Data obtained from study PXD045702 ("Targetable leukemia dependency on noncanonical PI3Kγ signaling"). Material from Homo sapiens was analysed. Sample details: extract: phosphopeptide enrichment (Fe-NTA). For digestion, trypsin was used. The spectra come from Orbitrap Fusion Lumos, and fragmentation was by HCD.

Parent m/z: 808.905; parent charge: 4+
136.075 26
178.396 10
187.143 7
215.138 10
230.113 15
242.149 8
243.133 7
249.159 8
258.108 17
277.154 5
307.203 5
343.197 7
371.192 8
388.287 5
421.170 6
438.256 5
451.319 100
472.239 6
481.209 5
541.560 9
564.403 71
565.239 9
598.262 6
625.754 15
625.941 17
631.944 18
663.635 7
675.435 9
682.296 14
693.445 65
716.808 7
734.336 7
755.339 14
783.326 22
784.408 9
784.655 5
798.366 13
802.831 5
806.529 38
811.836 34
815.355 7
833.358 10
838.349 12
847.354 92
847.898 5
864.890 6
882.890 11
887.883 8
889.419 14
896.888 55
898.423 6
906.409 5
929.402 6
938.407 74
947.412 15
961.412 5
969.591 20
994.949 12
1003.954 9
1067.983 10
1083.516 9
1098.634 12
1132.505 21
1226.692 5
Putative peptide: (tmtpro)-ARS(ph)M(ox)DSSDLSDGAVTLQEYLELK(tmtpro) (fair); (tmtpro)-ARSM(ox)DSS(ph)DLSDGAVTLQEYLELK(tmtpro) (speculative); (tmtpro)-ARSM(ox)DS(ph)SDLSDGAVTLQEYLELK(tmtpro) (speculative)
Source protein: ARF GTPase-activating protein GIT1 (GIT1, Q9Y2X7)
Species: Homo sapiens
Observed mass: 3231.591 Da
Peak assignments, taking the likeliest candidate:
451.319 y1+
564.403 y2+
693.445 y3+
806.529 y4+
969.591 y5+
1098.634 y6+
1226.692 y7+
961.412 b5+
481.209 b5++
625.754 b8++
682.296 b9++
783.326 b11++
811.836 b12++
847.354 b13++
896.888 b14++
947.412 b15++
1003.954 b16++
1067.983 b17++
1132.505 b18++
675.435 y3-H2O+
716.808 b10-H2O++
734.336 b11-H3PO4++
802.831 b12-H2O++
798.366 b13-H3PO4++
838.349 b13-H2O++
847.898 b14-H3PO4++
887.883 b14-H2O++
898.423 b15-H3PO4++
938.407 b15-H2O++
994.949 b16-H2O++
1083.516 b18-H3PO4++
784.408 precursor-H3PO4++++
187.143 internal TL-CO
215.138 internal TL
230.113 internal QE-CO
242.149 internal LQ
243.133 internal LE
249.159 internal YL-CO
258.108 internal QE
277.154 internal YL
343.197 internal TLQ
371.192 internal LQE
421.170 internal QEY
472.239 internal TLQE
136.075 immonium Y
784.655 precursor-H3PO4++++ isotope